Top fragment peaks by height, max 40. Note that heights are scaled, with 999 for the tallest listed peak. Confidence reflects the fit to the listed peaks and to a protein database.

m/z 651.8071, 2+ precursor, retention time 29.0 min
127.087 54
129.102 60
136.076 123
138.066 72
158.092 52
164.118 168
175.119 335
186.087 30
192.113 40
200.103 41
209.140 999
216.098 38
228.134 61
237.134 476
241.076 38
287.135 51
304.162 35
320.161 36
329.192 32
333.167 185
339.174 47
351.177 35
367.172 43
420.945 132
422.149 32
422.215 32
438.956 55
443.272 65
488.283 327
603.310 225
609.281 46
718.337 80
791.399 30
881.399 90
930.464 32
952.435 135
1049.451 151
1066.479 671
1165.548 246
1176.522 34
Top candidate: HVNAYDDAIER (confidence 99%)
Modified residues: none
Chemical formula: C55H83N17O20
Precursor mass error: -0.3 ppm
Intensity explained: 79%
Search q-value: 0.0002
Species: Salpingoeca rosetta
Measured neutral mass: 1301.600 Da
Residues whose order the peaks leave open: A8-I9
Labelled peaks:
- imm(Y), 136.076
- y1-NH3, 158.092
- y1, 175.119
- internal NA, 186.087
- a2, 209.140
- b2, 237.134
- y2-NH3, 287.135
- y2, 304.162
- b3-H2O, 333.167
- b3, 351.177
- b4, 422.215
- y4, 488.283
- y5, 603.310
- y6, 718.337
- y7, 881.399
- y8, 952.435
- y9-NH3, 1049.451
- y9, 1066.479
- y10, 1165.548

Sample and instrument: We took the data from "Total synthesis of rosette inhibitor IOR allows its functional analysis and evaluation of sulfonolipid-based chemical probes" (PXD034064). The sample was digested using trypsin.